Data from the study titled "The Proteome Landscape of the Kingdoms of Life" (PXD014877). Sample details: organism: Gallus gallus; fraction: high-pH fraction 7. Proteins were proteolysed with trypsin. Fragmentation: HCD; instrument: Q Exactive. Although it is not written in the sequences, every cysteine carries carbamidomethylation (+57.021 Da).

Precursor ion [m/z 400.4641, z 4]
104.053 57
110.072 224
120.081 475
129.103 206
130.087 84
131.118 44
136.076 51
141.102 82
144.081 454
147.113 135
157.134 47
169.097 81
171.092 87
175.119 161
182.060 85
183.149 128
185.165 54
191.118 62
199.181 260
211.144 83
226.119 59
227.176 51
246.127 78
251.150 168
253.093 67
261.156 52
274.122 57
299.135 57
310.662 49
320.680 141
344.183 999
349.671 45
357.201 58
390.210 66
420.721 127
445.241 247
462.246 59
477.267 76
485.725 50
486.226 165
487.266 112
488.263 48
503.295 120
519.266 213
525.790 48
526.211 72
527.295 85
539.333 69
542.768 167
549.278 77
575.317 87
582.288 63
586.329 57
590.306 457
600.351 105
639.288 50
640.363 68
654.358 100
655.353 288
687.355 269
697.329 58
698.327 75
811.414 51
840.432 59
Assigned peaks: y1 +R = 175.119, y3 +QS = 390.210, y4 +L = 503.295, y5^2 +H = 320.680, y7 +AE = 840.432, y7^2 = 420.721, y8^2 +L = 477.267, y9^2 +P = 525.790, b2 +LH = 251.150, b4 +PN = 462.246, b5 +S = 549.278, imm H = 110.072
Top hit: LHPNSPLAEHLQSR (99%)
Modified residues: none | Precursor error: -3.2 ppm | Explained intensity: 16% | Backbone bonds with an ion: 9 of 13 | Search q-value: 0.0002 | Species: Gallus gallus | Observed mass: 1597.827 Da | Residues whose order the peaks leave open: L1-H2, P3-N4, A8-E9, Q12-S13